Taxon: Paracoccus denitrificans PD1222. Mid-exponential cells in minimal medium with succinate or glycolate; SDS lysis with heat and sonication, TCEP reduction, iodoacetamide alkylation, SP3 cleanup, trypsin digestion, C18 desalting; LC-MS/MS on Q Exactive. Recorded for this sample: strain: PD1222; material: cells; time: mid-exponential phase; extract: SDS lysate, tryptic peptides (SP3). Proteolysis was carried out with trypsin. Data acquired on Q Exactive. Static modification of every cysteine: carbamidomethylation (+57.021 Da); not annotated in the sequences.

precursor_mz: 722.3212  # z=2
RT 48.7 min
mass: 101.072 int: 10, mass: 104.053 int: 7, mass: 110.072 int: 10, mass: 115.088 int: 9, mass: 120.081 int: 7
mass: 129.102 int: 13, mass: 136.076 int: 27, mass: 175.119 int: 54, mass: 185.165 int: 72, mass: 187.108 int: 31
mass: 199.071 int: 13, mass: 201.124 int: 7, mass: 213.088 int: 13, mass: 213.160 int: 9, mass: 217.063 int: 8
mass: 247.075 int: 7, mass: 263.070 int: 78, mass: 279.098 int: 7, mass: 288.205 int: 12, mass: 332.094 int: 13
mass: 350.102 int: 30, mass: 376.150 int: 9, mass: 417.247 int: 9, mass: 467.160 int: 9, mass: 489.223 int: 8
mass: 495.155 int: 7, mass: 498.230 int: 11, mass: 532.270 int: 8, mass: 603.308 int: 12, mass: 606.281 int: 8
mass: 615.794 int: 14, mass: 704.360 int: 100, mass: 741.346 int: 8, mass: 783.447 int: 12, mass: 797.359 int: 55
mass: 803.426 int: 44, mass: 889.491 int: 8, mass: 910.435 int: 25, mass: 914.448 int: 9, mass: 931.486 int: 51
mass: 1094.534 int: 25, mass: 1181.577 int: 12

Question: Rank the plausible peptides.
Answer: M(+15.99)DSYQVTADELR
Confidence in the match: 0.90
Next best: nothing close

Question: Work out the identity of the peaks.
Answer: 704.360 (y6), 263.070 (b2), 175.119 (y1), 931.486 (y8), 803.426 (y7), 350.102 (b3), 136.076 (Y immonium), 199.071 (b2-CH4SO), 332.094 (b3-H2O), 603.308 (y5), 1181.577 (y10), 288.205 (y2), 101.072 (Q immonium), 914.448 (y8-NH3), 417.247 (y3), 532.270 (y4), 104.053 (M immonium), 495.155 (b4-H2O), 201.124 (internal VT)

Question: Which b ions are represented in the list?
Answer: b2 and b3.